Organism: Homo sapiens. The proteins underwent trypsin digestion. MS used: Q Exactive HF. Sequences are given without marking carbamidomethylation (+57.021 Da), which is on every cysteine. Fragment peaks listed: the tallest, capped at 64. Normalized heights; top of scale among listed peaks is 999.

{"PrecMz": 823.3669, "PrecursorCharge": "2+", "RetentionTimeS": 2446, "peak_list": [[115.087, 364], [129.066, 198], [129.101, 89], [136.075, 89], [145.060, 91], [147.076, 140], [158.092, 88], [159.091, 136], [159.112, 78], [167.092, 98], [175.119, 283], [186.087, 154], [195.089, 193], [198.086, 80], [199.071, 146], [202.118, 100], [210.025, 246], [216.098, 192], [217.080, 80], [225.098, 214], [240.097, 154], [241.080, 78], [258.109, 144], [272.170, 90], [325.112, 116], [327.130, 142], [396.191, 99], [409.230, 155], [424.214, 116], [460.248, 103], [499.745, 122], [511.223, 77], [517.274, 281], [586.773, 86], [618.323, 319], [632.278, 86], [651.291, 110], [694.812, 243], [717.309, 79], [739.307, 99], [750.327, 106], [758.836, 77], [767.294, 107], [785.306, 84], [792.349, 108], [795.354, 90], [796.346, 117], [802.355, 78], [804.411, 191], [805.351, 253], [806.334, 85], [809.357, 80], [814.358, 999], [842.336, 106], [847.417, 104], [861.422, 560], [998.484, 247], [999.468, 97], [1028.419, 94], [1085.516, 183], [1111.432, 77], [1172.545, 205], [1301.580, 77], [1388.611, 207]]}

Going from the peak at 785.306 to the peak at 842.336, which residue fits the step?
With a residue mass of 57.021, glycine (G) matches the gap of 57.030.

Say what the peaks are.
y1-NH3+ = 158.092, imm(W) = 159.091, int. HG-CO = 167.092, y1+ = 175.119, int. HG = 195.089, int. QS-H2O = 198.086, int. SE-H2O = 199.071, int. QS = 216.098, int. SE = 217.080, int. SH = 225.098, b2-H2O+ = 240.097, b2-NH3+ = 241.080, b2+ = 258.109, b3-H2O+ = 327.130, y4+ = 460.248, y9++ = 499.745, y5+ = 517.274, y11++ = 586.773, y6+ = 618.323, y12++ = 651.291, y13++ = 694.812, y14-NH3++ = 750.327, y14++ = 758.836, b7-H2O+ = 767.294, b7+ = 785.306, y7+ = 804.411, p-H2O++ = 814.358, b8+ = 842.336, y8+ = 861.422, y9+ = 998.484, b9+ = 1028.419, y10+ = 1085.516, b10-H2O+ = 1111.432, y11+ = 1172.545, y12+ = 1301.580, y13+ = 1388.611

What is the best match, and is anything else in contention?
EQSESSHGWTGPSTR
ID confidence: 0.99

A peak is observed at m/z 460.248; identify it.
The peak at m/z 460.248 is y4+: the last 4 residues (PSTR), charge 1+.

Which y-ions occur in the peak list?
y1, y4, y5, y6, y7, y8, y9, y10, y11, y12, y13 and y14.

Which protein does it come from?
Filaggrin (FLG, P20930), residues 2746 to 2760.